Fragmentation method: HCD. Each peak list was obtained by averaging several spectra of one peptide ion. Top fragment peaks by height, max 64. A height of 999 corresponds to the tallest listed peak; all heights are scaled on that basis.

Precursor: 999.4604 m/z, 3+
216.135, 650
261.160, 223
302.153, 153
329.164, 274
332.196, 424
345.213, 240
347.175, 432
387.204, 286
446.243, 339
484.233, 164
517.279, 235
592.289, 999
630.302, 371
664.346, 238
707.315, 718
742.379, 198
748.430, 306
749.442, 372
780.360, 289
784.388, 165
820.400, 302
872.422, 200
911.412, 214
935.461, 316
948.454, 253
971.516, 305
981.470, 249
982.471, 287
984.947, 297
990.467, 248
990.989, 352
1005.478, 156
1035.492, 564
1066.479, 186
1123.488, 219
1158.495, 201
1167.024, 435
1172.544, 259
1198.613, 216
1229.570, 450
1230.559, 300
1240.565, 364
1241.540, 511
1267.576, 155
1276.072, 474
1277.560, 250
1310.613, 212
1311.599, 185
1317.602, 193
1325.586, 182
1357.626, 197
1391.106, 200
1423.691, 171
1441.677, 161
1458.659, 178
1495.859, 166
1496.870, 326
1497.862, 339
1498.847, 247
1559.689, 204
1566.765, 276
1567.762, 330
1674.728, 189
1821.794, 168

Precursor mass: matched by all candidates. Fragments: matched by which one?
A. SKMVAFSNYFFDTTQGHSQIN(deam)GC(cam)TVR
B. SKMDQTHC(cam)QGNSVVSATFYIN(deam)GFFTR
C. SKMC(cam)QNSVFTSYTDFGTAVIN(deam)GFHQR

The answer is SKMVAFSNYFFDTTQGHSQIN(deam)GC(cam)TVR, option A.

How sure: 99%
Ions assigned:
- b_2, 216.135
- internal MVA, 302.153
- b_3-H2O, 329.164
- b_3, 347.175
- b_4, 446.243
- b_5, 517.279
- y_5, 592.289
- b_6, 664.346
- y_6, 707.315
- y_14^2, 780.360
- y_7, 820.400
- y_16^2, 911.412
- y_8, 948.454
- y_17^2, 984.947
- y_9, 1035.492
- y_18^2, 1066.479
- y_19^2, 1123.488
- y_20^2, 1167.024
- y_10, 1172.544
- y_11, 1229.570
- y_11 isotope, 1230.559
- y_21^2, 1240.565
- y_22-NH3^2, 1267.576
- y_22^2, 1276.072
- y_23^2, 1325.586
- y_12, 1357.626
- y_24^2, 1391.106
- y_13, 1458.659
- y_15, 1674.728
- y_16, 1821.794